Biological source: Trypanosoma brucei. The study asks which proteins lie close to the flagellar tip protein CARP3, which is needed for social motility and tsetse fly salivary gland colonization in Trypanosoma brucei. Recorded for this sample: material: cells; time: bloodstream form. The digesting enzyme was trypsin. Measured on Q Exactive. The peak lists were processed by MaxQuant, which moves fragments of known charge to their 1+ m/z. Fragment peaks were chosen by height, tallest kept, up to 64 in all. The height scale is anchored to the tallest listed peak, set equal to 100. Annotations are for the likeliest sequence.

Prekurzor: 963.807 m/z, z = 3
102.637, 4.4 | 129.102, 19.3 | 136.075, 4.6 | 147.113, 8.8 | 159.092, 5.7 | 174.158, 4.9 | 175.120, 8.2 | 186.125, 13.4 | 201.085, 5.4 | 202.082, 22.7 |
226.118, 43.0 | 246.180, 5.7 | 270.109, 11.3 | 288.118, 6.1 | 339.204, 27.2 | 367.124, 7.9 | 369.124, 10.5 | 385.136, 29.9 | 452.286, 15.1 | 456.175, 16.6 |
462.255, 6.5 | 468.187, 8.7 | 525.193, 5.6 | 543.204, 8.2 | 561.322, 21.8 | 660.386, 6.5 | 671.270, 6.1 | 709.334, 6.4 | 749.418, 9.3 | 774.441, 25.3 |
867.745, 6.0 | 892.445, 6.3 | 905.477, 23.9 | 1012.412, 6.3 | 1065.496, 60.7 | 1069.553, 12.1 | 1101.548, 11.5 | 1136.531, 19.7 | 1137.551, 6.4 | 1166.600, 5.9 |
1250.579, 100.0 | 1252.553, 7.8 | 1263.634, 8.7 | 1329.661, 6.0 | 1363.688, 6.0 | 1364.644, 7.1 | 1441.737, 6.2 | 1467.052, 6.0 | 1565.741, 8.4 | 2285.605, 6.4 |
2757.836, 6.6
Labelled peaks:
* 1250.579 = y11
* 1065.496 = y9
* 226.118 = internal-PQ
* 385.136 = b4-H2O
* 339.204 = internal-PQL
* 774.441 = y7
* 905.477 = y8
* 202.082 = internal-SN
* 561.322 = y5
* 1136.531 = y10
* 129.102 = y1-H2O
* 456.175 = b5-H2O
* 452.286 = internal-PQLI
* 186.125 = internal-GK
* 270.109 = b3-H2O
* 147.113 = y1
* 543.204 = b6-H2O
* 660.386 = y6
* 462.255 = y4
* 288.118 = b3
* 671.270 = b7-H2O
* 1363.688 = y12
* 246.180 = y2
Interpretation: EGTDASQGKPQLISNINAC(cam)MNVVDTVK
How sure: very likely, 90%
Intensity explained: 72%; Bond coverage: 12 of 26; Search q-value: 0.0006; Organism: Trypanosoma brucei; Measured neutral mass: 2888.399 Da; Stretches of unproven order: E1-T3, D4-N15, D24-T25